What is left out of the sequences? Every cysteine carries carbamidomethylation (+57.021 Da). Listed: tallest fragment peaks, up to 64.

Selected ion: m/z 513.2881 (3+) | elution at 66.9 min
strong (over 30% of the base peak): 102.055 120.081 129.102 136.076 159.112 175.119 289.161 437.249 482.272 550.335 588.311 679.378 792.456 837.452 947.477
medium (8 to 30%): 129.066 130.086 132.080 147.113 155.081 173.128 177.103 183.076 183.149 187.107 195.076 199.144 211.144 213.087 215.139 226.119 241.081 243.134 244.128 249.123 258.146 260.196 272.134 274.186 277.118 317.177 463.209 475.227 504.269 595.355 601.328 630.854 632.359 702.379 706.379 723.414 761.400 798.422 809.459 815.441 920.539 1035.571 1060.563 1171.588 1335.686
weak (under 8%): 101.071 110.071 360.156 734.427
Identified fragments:
* 175.119 = y1
* 289.161 = y2
* 475.227 = y4
* 588.311 = y5
* 815.441 = y7
* 482.272 = b4
* 595.355 = b5
* 723.414 = b6
* 837.452 = b7
* 272.134 = y2-NH3
* 706.379 = b6-NH3
* 809.459 = a7
* 101.071 = imm(Q)
Candidates, best first:
- RPLDIQNIIADNR (confidence 99%)
Precursor mass error: +3.4 ppm; Protein: GH08353p (Dmel\CG14183, Q9VW72); Species: Drosophila melanogaster; Precursor neutral mass: 1536.842 Da

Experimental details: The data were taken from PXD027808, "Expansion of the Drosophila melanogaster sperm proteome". The specimen is from Drosophila melanogaster. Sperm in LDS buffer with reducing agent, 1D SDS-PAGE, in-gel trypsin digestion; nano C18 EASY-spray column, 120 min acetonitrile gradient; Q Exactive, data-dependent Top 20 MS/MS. Recorded for this sample: strain: w1118; material: sperm from seminal vesicles; time: 7 days old; medium: cornmeal medium. Digest: trypsin. MS used: Q Exactive.